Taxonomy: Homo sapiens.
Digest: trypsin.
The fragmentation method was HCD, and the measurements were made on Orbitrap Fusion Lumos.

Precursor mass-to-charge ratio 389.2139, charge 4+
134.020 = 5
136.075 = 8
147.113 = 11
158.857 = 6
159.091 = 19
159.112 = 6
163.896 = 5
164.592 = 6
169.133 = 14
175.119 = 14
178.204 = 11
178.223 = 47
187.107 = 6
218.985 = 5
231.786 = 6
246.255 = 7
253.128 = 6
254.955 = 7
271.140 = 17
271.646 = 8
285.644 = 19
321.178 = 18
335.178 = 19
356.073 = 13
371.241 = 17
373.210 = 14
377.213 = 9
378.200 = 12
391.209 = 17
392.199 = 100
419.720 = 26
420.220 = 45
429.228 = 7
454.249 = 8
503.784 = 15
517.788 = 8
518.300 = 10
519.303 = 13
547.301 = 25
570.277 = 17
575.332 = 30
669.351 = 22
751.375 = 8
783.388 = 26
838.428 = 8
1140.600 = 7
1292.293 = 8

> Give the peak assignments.
147.113 -> y1, 159.091 -> immonium W, 285.644 -> b4²⁺, 335.178 -> b5²⁺, 371.241 -> y2-H2O, 392.199 -> b6²⁺, 570.277 -> b4, 575.332 -> y3, 669.351 -> b5, 783.388 -> b6

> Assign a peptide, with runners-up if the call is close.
{"HRFEVNPVWK[GG]K": "high, 95%"}

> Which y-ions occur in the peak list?
y1 and y3.

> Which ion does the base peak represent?
That peak, m/z 392.199, is b6²⁺: the first 6 residues (HRFEVN), charge 2+.

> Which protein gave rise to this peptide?
CTP synthase 1 (CTPS1, P17812), residues 480 to 490.